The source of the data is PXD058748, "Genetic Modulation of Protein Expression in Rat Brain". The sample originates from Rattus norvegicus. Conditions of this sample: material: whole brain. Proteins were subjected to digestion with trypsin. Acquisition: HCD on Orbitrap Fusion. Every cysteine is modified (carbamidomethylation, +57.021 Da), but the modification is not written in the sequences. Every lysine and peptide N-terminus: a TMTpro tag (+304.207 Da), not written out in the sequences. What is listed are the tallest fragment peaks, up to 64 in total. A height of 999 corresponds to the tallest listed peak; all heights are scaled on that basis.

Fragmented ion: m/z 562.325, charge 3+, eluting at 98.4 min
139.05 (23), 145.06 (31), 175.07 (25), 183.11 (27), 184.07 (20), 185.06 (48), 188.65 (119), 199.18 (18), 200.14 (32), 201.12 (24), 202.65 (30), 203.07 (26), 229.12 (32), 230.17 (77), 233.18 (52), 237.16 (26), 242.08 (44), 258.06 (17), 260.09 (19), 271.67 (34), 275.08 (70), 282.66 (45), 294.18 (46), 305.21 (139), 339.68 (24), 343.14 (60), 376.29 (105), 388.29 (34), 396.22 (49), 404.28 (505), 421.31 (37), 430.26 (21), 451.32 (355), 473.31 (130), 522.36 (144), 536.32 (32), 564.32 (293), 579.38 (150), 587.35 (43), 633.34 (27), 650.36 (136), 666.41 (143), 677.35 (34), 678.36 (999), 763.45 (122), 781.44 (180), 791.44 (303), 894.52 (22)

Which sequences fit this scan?
VCNLIDSGAK (prob. 99%)

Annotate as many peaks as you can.
internal SG (145.06), internal DS-CO (175.07), internal DS-H2O (185.06), internal ID-CO (201.12), internal DS (203.07), internal ID (229.12), internal DSG-H2O (242.08), internal DSG (260.09), internal CN (275.08), whole tag (305.21), a1+ (376.29), b1+ (404.28), y1+ (451.32), y2+ (522.36), a2+ (536.32), b2+ (564.32), y3+ (579.38), a3+ (650.36), y4+ (666.41), b3+ (678.36), a4+ (763.45), y5+ (781.44), b4+ (791.44), y6+ (894.52)

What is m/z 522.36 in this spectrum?
At m/z 522.36: y2+, corresponding to the last 2 residues (AK), charge 1+.

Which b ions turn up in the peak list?
b1, b2, b3 and b4.

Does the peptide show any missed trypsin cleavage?
No missed sites.

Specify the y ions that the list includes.
y1, y2, y3, y4, y5 and y6.